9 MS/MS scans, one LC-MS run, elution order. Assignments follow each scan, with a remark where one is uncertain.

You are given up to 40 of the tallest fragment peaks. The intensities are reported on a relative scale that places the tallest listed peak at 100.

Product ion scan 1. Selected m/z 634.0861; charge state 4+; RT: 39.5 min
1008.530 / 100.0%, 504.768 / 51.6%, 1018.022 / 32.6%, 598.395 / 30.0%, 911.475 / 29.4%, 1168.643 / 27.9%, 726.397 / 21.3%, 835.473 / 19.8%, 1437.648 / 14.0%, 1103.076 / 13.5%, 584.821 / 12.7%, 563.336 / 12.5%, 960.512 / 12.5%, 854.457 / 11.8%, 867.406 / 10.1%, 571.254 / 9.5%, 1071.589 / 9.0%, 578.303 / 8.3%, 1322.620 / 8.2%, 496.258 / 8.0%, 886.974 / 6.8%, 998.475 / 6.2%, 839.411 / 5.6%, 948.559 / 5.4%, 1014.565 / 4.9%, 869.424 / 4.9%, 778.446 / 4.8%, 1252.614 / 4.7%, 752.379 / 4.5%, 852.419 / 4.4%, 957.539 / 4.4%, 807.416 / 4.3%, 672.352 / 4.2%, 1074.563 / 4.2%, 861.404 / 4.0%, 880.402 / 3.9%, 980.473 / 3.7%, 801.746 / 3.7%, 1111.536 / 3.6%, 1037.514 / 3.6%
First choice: ITNGLDFED(-h2o)KLHPGGPFDPLGLAK
Certainty: 30%
Not ruled out: ITNGLDFE(-h2o)DKLHPGGPFDPLGLAK, 10%
Interpreted peaks under the best match: [(571.254, "int(PGGPFD)"), (584.821, "y12 2+"), (598.395, "y6"), (807.416, "y23 3+"), (886.974, "y17 2+"), (957.539, "y9"), (960.512, "y18 2+"), (1014.565, "y10"), (1018.022, "y19 2+"), (1071.589, "y11"), (1074.563, "y20 2+"), (1103.076, "y21 2+"), (1168.643, "y12")]

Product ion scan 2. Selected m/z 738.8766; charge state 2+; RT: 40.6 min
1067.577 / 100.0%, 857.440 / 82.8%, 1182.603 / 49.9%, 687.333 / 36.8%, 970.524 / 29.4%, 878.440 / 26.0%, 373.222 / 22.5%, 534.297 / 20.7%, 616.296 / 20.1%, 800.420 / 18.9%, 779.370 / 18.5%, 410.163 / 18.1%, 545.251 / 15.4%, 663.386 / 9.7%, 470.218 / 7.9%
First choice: FFDPLGLAADPE(cam)K
Certainty: 30%
Not ruled out: FFDPLGLAADPEK(cam), 20%; FFDPLGLAAD(cam)PEK, 20%
Interpreted peaks under the best match: [(534.297, "y10 2+"), (616.296, "y5"), (687.333, "y6"), (800.420, "y7"), (857.440, "y8"), (970.524, "y9"), (1067.577, "y10"), (1182.603, "y11")]

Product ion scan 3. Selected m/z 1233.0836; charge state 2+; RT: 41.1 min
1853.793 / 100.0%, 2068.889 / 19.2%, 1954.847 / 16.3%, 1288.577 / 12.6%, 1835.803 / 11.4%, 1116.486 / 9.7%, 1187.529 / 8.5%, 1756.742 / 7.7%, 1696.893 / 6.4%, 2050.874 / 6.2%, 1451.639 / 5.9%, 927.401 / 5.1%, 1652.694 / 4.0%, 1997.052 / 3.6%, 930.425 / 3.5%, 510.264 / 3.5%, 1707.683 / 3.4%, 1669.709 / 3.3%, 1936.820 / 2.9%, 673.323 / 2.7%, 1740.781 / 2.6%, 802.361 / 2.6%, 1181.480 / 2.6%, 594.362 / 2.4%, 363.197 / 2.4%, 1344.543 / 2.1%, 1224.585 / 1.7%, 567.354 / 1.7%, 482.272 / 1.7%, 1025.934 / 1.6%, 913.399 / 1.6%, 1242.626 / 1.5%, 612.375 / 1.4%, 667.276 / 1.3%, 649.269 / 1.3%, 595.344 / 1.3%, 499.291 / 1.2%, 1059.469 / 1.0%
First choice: IGILNTPSW(diox)YTAGEQEYFTDK
Certainty: 90%
Not ruled out: none in contention
Share of listed intensity explained: 84% | Backbone bonds with an ion: 14 of 20 | Stretches of unproven order: I1-L4, F18-K21
Interpreted peaks: [(510.264, "y4"), (594.362, "b6-H2O"), (595.344, "b6-NH3"), (612.375, "b6"), (667.276, "int(PSW(diox)YT)"), (673.323, "y5"), (802.361, "y6"), (913.399, "y7-NH3"), (927.401, "y15 2+"), (930.425, "y7"), (1025.934, "y17-H2O 2+"), (1059.469, "y8"), (1116.486, "y9"), (1187.529, "y10"), (1288.577, "y11"), (1451.639, "y12"), (1652.694, "y13-NH3"), (1669.709, "y13"), (1756.742, "y14"), (1853.793, "y15"), (1936.820, "y16-H2O"), (1954.847, "y16"), (2050.874, "y17-H2O"), (2068.889, "y17")]

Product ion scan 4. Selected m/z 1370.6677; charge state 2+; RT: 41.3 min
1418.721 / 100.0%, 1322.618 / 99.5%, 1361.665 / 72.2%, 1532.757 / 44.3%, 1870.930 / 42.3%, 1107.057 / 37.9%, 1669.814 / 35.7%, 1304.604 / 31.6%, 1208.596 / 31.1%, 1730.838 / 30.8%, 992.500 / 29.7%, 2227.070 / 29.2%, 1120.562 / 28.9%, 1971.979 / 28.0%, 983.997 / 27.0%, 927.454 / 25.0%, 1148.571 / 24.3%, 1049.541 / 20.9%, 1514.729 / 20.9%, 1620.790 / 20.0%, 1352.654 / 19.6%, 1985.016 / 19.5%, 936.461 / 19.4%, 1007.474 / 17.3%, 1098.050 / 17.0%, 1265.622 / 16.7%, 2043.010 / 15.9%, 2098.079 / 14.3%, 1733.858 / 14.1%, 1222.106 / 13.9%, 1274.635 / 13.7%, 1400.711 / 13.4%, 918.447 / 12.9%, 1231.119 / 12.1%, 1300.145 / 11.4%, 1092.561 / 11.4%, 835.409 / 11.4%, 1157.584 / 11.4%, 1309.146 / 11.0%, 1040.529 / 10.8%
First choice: GPLNNW(ox)ATHLSDPLHTTIIDTFSSS
Certainty: 55%
Not ruled out: GP(ox)LNNWATHLSDPLHTTIIDTFSSS, 15%
Interpreted peaks under the best match: [(835.409, "b15 2+"), (927.454, "b17-H2O 2+"), (936.461, "b17 2+"), (983.997, "b18-H2O 2+"), (1007.474, "b9"), (1040.529, "b19-H2O 2+"), (1049.541, "b19 2+"), (1092.561, "a10"), (1098.050, "b20-H2O 2+"), (1107.057, "b20 2+"), (1120.562, "b10"), (1148.571, "b21-H2O 2+"), (1157.584, "b21 2+"), (1208.596, "y11"), (1222.106, "b22-H2O 2+"), (1231.119, "b22 2+"), (1265.622, "b23-H2O 2+"), (1274.635, "b23 2+"), (1304.604, "b12-H2O"), (1309.146, "b24-H2O 2+"), (1322.618, "b12"), (1361.665, "precursor-H2O 2+"), (1400.711, "y13-H2O"), (1418.721, "y13"), (1532.757, "b14"), (1620.790, "y15"), (1669.814, "b15"), (1733.858, "y16"), (1870.930, "y17"), (1971.979, "y18"), (1985.016, "b18"), (2043.010, "y19"), (2098.079, "b19"), (2227.070, "y20-H2O")]

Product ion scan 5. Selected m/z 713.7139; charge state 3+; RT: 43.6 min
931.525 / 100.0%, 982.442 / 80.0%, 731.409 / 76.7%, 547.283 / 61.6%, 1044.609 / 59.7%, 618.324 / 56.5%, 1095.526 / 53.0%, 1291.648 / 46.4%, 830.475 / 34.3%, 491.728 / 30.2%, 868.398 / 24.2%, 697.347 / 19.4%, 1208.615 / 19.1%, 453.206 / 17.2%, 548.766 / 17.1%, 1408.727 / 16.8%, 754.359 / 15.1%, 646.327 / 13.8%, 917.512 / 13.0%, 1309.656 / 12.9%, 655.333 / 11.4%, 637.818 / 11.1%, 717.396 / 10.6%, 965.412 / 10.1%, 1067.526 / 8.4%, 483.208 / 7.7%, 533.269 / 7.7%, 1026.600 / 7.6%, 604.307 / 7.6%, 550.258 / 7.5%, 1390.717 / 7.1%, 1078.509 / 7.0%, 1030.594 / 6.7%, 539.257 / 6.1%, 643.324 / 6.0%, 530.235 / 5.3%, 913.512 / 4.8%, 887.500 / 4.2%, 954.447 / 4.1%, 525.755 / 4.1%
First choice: HLSDPFGNNLLTVIAGTAE(me)R
Certainty: 75%
Not ruled out: HLSDPFGNNLLTVIAGTAER(me), 10%
Interpreted peaks under the best match: [(483.208, "b9-NH3 2+"), (491.728, "b9 2+"), (530.235, "int(PFGNN)"), (539.257, "b10-H2O 2+"), (547.283, "y5"), (618.324, "y6"), (643.324, "int(PFGNNL)"), (646.327, "b12-H2O 2+"), (655.333, "b12 2+"), (731.409, "y7"), (754.359, "b7"), (830.475, "y8"), (868.398, "b8"), (913.512, "y9-H2O"), (931.525, "y9"), (954.447, "a9"), (965.412, "b9-NH3"), (982.442, "b9"), (1026.600, "y10-H2O"), (1044.609, "y10"), (1067.526, "a10"), (1078.509, "b10-NH3"), (1095.526, "b10"), (1208.615, "b11"), (1291.648, "b12-H2O"), (1309.656, "b12"), (1390.717, "b13-H2O"), (1408.727, "b13")]

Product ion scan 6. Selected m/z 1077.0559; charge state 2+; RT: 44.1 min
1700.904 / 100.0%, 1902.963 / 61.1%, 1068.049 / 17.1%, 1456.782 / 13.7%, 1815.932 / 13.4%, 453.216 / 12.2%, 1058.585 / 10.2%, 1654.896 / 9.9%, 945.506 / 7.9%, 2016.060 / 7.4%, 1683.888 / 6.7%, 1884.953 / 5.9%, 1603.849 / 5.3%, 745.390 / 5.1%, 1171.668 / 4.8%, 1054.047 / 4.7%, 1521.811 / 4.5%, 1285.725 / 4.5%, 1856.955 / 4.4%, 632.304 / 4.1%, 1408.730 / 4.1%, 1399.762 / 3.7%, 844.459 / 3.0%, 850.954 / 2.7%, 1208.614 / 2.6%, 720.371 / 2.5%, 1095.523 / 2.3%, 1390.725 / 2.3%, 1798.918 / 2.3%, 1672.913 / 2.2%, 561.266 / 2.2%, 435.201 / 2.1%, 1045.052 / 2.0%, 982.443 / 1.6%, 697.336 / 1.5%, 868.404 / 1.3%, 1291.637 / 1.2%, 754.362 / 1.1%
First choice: HLSDPFGNNLLTVIAGT(fo)AER
Certainty: 85%
Not ruled out: none in contention
Share of listed intensity explained: 93% | Backbone bonds with an ion: 15 of 19 | Stretches of unproven order: G16-R20
Interpreted peaks: [(435.201, "b4-H2O"), (453.216, "b4"), (561.266, "y5"), (632.304, "y6"), (697.336, "b6"), (745.390, "y7"), (754.362, "b7"), (844.459, "y8"), (850.954, "y16 2+"), (868.404, "b8"), (945.506, "y9"), (982.443, "b9"), (1058.585, "y10"), (1068.049, "precursor-H2O 2+"), (1095.523, "b10"), (1171.668, "y11"), (1208.614, "b11"), (1285.725, "y12"), (1291.637, "b12-H2O"), (1390.725, "b13-H2O"), (1399.762, "y13"), (1408.730, "b13"), (1456.782, "y14"), (1521.811, "b14"), (1603.849, "y15"), (1683.888, "y16-NH3"), (1700.904, "y16"), (1798.918, "y17-NH3"), (1815.932, "y17"), (1884.953, "y18-H2O"), (1902.963, "y18"), (2016.060, "y19")]

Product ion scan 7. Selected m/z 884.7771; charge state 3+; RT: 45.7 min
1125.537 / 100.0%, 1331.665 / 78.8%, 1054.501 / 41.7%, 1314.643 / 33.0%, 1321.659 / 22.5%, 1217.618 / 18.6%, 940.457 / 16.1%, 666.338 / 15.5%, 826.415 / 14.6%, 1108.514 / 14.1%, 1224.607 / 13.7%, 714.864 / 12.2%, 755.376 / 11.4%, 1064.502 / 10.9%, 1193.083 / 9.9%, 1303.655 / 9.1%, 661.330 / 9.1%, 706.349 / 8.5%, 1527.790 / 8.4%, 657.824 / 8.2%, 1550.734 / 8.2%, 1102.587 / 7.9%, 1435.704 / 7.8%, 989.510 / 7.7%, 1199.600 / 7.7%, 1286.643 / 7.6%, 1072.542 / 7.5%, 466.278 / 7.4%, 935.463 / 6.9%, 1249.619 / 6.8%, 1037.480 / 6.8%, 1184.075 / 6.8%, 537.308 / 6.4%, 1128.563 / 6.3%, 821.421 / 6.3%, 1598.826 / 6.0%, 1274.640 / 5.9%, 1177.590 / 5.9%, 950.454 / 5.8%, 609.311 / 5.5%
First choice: GPLENLLDHLDNPVANNAW(diox)AFATK
Certainty: 90%
Not ruled out: none in contention
Share of listed intensity explained: 88% | Backbone bonds with an ion: 14 of 23 | From protein: Chlorophyll a-b binding protein 3, chloroplastic (LHCB3, Q9S7M0) | Residues: 237-260 | Stretches of unproven order: G1-P2, N5-H9, A20-K24
Interpreted peaks: [(537.308, "y5"), (609.311, "b11 2+"), (657.824, "b12-NH3 2+"), (661.330, "y12 2+"), (666.338, "b12 2+"), (706.349, "b13-NH3 2+"), (714.864, "b13 2+"), (755.376, "y6"), (826.415, "y7"), (940.457, "y8"), (989.510, "b9"), (1037.480, "y9-NH3"), (1054.501, "y9"), (1102.587, "b10"), (1108.514, "y10-NH3"), (1125.537, "y10"), (1128.563, "y20 2+"), (1184.075, "y21-H2O 2+"), (1193.083, "y21 2+"), (1217.618, "b11"), (1224.607, "y11"), (1249.619, "y22 2+"), (1303.655, "y12-H2O"), (1314.643, "b12-NH3"), (1321.659, "y12"), (1331.665, "b12"), (1435.704, "y13"), (1527.790, "b14"), (1550.734, "y14"), (1598.826, "b15")]

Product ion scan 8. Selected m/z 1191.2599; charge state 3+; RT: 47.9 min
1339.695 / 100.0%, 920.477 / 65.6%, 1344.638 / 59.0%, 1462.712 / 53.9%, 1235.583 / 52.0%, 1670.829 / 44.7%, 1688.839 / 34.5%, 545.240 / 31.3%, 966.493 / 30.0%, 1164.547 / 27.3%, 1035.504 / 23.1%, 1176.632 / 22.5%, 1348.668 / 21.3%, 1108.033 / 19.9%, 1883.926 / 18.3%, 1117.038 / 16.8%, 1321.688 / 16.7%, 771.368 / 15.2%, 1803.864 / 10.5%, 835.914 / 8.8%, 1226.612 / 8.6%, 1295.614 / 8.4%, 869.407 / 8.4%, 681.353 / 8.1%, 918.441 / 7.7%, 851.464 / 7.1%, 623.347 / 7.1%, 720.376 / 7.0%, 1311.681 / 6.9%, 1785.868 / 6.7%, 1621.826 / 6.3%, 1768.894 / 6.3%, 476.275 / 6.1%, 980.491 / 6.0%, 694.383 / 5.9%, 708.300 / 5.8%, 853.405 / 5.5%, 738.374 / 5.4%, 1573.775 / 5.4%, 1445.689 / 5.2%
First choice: IGGGPLGEGLDPLYPGGAFDP(ox)LNLAEDPEAFSELK
Certainty: 75%
Not ruled out: none in contention
Interpreted peaks: [(476.275, "y4"), (545.240, "int(PGGAFD)"), (623.347, "y5"), (681.353, "b8"), (694.383, "y6"), (720.376, "b9-H2O"), (738.374, "b9"), (835.914, "y15-H2O 2+"), (851.464, "b10"), (920.477, "y8"), (966.493, "b11"), (1035.504, "y9"), (1108.033, "y21-H2O 2+"), (1117.038, "y21 2+"), (1164.547, "y10"), (1176.632, "b13"), (1235.583, "y11"), (1321.688, "b14-H2O"), (1339.695, "b14"), (1348.668, "y12"), (1445.689, "y13-NH3"), (1462.712, "y13"), (1621.826, "b18"), (1670.829, "y15-H2O"), (1688.839, "y15"), (1768.894, "b19"), (1785.868, "y16-H2O"), (1803.864, "y16"), (1883.926, "b20")]

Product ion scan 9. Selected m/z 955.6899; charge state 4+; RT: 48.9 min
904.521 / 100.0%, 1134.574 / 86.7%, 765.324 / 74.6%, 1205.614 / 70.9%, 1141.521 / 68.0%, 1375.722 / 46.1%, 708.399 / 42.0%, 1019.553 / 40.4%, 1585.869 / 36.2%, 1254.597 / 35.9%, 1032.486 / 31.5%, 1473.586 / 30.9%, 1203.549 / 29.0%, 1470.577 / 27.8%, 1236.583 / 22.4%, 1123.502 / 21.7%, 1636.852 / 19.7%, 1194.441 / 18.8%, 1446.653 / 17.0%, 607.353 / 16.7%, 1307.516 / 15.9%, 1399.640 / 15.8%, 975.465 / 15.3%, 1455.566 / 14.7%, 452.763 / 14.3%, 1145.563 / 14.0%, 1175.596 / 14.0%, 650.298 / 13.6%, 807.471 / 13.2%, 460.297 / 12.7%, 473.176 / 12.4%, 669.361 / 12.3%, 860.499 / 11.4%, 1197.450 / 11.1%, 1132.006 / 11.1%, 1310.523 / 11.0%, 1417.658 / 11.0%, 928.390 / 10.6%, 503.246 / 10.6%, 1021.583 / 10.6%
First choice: INGLDGVGEGNDLYPGGQYFDPLGLADDPVTFAELK, carrying an iron(III) ion in place of three protons (+52.911 Da) at an undetermined site
Certainty: 40%
Not ruled out: none in contention
Interpreted peaks: [(452.763, "y8 2+"), (607.353, "y5"), (650.298, "int(PGGQYF)"), (669.361, "b7"), (708.399, "y6"), (807.471, "y7"), (904.521, "y8"), (1019.553, "y9"), (1134.574, "y10"), (1175.596, "y22 2+"), (1194.441, "b12"), (1205.614, "y11"), (1307.516, "b13"), (1375.722, "y13"), (1470.577, "b14"), (1585.869, "y15")]

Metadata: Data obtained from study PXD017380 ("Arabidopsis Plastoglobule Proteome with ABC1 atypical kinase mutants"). The sample analysed here came from Arabidopsis thaliana. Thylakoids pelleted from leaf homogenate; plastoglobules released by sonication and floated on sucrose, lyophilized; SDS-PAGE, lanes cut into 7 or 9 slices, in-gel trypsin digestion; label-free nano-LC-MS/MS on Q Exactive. Sample conditions: strain: Col-0; time: 2.5 weeks growth; medium: soil, 16 hour photoperiod. Protein digestion was performed with trypsin. Instrument used: Q Exactive.